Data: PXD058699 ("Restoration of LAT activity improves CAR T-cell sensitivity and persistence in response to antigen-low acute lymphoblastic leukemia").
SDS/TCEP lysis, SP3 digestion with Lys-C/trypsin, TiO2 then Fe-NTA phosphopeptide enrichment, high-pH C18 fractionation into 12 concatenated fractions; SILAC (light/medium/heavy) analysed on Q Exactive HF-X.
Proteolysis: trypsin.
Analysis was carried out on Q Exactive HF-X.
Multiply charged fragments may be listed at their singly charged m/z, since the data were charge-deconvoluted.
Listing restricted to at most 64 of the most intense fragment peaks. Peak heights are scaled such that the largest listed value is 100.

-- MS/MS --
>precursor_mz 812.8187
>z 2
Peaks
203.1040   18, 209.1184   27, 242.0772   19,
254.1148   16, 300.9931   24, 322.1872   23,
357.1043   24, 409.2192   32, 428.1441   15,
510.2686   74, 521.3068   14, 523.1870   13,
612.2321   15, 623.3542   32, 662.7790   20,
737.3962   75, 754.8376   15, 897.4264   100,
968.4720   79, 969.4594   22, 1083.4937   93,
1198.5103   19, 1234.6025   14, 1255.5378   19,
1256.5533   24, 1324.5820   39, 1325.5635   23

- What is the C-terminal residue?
  Arginine, symbol R.

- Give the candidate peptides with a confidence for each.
  TTS[Phospho]GDDAC[Carbamidomethyl]NLTSFR
Certainty: 98%
Runners-up: none

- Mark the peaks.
  y2 (322.1872) | y3 (409.2192) | y4 (510.2686) | y5 (623.3542) | y6 (737.3962) | y7 (897.4264) | y8 (968.4720) | y9 (1083.4937) | y10 (1198.5103) | y11 (1255.5378) | b2 (203.1040) | y12-H3PO4 (1324.5820) | y12-H3PO4++ (662.7790)